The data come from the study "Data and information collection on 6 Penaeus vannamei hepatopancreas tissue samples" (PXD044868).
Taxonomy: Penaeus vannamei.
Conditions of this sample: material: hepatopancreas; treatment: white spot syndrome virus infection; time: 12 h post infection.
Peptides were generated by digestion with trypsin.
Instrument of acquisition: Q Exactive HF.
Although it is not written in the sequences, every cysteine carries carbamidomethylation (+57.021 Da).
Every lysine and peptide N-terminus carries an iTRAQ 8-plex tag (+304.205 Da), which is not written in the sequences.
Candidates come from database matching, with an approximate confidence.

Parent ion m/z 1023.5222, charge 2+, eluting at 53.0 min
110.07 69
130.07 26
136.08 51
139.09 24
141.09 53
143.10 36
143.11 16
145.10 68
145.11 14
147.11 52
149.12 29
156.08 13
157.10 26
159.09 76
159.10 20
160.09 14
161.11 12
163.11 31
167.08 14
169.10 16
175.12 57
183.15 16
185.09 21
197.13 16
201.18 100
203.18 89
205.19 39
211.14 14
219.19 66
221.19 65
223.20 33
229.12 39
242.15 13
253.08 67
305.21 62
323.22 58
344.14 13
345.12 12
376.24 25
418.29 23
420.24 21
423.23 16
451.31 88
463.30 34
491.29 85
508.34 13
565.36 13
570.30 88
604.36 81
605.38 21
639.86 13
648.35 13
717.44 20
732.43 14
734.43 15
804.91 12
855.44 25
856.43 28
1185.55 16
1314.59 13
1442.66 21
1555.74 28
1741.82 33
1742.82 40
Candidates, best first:
1. WIQENSEGIDFTFR - 90%
PTMs: only the fixed ones | Error: +6.7 ppm | Matched intensity: 21% | Bond coverage: 8 of 13 | From protein: Estrogen sulfotransferase (C7M84_007804, A0A423TBD3) | Residues whose order the peaks leave open: N5-E7, G8-D10, T12-F13
Ions assigned: 159.09 = imm. W | 175.12 = y1+ | 423.23 = y3+ | 463.30 = a1+ | 491.29 = b1+ | 570.30 = y4+ | 732.43 = b3+ | 855.44 = y7+ | 1185.55 = y10+ | 1314.59 = y11+ | 1442.66 = y12+ | 1555.74 = y13+